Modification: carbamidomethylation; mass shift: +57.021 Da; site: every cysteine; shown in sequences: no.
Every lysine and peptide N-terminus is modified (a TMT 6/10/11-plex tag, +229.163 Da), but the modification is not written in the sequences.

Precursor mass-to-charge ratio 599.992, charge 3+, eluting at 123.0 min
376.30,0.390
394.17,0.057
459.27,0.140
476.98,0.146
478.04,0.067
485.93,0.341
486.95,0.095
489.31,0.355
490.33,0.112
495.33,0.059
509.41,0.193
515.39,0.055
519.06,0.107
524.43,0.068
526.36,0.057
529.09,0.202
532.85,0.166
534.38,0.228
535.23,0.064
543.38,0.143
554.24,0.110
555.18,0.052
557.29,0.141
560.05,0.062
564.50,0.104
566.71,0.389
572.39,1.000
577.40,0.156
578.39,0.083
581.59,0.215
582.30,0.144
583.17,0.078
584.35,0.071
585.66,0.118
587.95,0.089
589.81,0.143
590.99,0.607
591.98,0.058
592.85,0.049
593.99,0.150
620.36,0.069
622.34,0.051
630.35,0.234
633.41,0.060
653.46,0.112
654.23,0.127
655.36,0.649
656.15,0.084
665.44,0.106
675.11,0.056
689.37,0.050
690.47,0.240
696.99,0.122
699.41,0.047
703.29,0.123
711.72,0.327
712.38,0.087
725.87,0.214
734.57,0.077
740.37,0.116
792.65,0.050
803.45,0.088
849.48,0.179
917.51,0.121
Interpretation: MNELEAFNMLK
Est. probability: 90%
Modifications: only the fixed ones; Molecular formula: C74[13C]8H134N16[15N]2O22S2; Monoisotopic mass: 1796.9571 Da; Intensity explained: 25%; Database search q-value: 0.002; Taxon: Homo sapiens; Precursor neutral mass: 1796.954 Da
Fragment ions:
* 376.30 = y(1)
* 459.27 = b(6)^2
* 476.98 = y(6)^2
* 489.31 = y(2)
* 490.33 = y(2) isotope
* 589.81 = b(8)^2
* 620.36 = y(3)
* 655.36 = b(9)^2
* 699.41 = b(4)-H2O
* 711.72 = b(10)^2
* 734.57 = y(4)
* 917.51 = b(6)

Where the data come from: The sample is from Homo sapiens. Recorded for this sample: fraction: 17. For digestion, trypsin was used. Instrument: Orbitrap Fusion Lumos (fragmentation by CID). The fragment scans are low resolution (about ±0.5 m/z).